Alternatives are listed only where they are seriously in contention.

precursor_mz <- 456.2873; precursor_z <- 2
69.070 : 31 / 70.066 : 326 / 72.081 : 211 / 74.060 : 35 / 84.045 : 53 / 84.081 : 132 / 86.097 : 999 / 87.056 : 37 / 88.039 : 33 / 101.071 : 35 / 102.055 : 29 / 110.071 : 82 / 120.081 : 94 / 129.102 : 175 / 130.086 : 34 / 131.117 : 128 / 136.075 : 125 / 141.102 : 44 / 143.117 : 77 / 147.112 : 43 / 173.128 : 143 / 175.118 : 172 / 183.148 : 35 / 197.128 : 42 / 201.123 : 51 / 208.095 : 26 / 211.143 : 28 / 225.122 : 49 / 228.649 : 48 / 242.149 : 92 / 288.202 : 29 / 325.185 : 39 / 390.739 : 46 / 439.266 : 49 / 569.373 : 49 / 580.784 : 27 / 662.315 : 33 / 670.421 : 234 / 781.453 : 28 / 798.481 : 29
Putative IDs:
- IQTLPLAR | 99%
Formula: C41H74N12O11
Theoretical neutral mass: 910.5600 Da
Bond coverage: 5 of 7
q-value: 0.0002
From protein: Uncharacterized protein (PTTT1_LOCUS37284, A0A8J9X6G1)
Residues: 4-11
Species: Phaeodactylum tricornutum
Measured neutral mass: 910.560 Da
Order taken from the database: P5-A7
Marked peaks: 70.066 (Imm-P) | 74.060 (Imm-T) | 84.045 (Imm-Q-NH3) | 86.097 (Imm-L/I) | 101.071 (Imm-Q) | 175.118 (y1) | 183.148 (LP-CO internal) | 211.143 (LP internal) | 225.122 (b2-NH3) | 228.649 (y4²⁺) | 242.149 (b2) | 325.185 (b3-H2O) | 390.739 (y7-H2O²⁺) | 439.266 (y4-NH3) | 569.373 (y5) | 670.421 (y6) | 781.453 (y7-NH3) | 798.481 (y7)

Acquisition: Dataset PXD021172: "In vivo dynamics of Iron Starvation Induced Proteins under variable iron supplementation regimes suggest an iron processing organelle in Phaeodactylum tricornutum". Sample: Phaeodactylum tricornutum. Sample conditions: material: cells. Proteolytic enzyme: trypsin. Spectra were acquired on Q Exactive Plus.